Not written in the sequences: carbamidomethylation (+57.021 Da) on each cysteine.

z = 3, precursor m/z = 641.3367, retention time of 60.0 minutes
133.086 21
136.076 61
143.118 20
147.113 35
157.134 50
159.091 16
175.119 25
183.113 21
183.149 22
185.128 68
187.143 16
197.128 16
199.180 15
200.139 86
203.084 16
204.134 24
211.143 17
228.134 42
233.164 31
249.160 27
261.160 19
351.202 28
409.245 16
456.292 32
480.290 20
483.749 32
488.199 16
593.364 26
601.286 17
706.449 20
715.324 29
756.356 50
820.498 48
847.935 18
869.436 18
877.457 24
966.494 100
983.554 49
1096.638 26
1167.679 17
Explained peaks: 147.113 y_1, 200.139 a_2, 204.134 y_2, 228.134 b_2, 351.202 y_3, 483.749 y_8^2, 488.199 internal DEKD, 715.324 b_6, 756.356 y_6, 847.935 y_14^2, 869.436 y_7, 966.494 y_8
Match: NLDEKDLKPLFEEFGK
Probability correct: 0.99
Mods: none; Molecular formula: C88H136N20O28; Monoisotopic mass: 1920.9833 Da; Error: +2.6 ppm; Share of listed intensity explained: 39%; Bond coverage: 8 of 15; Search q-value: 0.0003; Source protein: CUGBP Elav-like family member 4 (CELF4, Q9BZC1); Residues: 64-79; Observed mass: 1920.988 Da

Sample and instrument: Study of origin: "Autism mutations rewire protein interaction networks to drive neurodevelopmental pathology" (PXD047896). Derived from Homo sapiens. The study maps protein-protein interactions of 100 high-confidence autism risk genes and of patient-derived missense variants by affinity purification-mass spectrometry in HEK293T cells, with follow-up in Xenopus and human forebrain organoids. Protein abundance was also measured after knockdown in neural progenitor cells. Sample conditions: method: Orbitrap Fusion Lumos, label-free. enzyme=trypsin. Fragmented using HCD.